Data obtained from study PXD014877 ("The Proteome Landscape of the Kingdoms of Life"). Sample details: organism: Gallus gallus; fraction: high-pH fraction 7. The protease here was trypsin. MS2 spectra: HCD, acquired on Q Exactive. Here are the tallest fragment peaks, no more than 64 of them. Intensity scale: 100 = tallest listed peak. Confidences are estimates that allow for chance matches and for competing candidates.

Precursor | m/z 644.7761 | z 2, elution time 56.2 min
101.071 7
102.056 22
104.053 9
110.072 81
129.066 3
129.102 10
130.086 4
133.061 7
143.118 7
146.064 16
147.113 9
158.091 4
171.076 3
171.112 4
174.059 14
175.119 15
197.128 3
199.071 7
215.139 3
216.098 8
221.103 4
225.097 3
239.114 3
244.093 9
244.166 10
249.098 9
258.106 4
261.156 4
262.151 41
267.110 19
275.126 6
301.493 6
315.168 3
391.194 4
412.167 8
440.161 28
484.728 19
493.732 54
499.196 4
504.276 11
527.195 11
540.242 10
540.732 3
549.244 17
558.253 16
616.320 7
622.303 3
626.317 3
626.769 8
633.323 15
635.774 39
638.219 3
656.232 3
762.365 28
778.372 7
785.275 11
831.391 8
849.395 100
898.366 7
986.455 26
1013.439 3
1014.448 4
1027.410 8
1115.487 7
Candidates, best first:
* [Acetyl]-MEHSEELESR - very high
Modified residues: acetylation on the N-terminus
Calculated monoisotopic mass: 1287.5401 Da
Matched intensity: 80%
Bond coverage: 9 of 9
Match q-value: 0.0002
From protein: Non-homologous end-joining factor 1 (NHEJ1, F1NVP8)
Protein positions: 1-10
Organism: Gallus gallus
Measured neutral mass: 1287.538 Da
Residues the ladder does not order: none
Matched peaks: 102.056 [Imm-E], 104.053 [Imm-M], 110.072 [Imm-H], 146.064 [a1], 158.091 [y1-NH3], 174.059 [b1], 175.119 [y1], 225.097 [internal HS], 239.114 [internal EH-CO], 249.098 [internal EH-H2O], 262.151 [y2], 267.110 [internal EH], 391.194 [y3], 412.167 [a3], 440.161 [b3], 484.728 [y8-H2O²⁺], 493.732 [y8²⁺], 499.196 [a4], 504.276 [y4], 527.195 [b4], 549.244 [y9-H2O²⁺], 558.253 [y9²⁺], 633.323 [y5], 635.774 [precursor-H2O²⁺], 638.219 [b5-H2O], 656.232 [b5], 762.365 [y6], 785.275 [b6], 831.391 [y7-H2O], 849.395 [y7], 898.366 [b7], 986.455 [y8], 1027.410 [b8], 1115.487 [y9]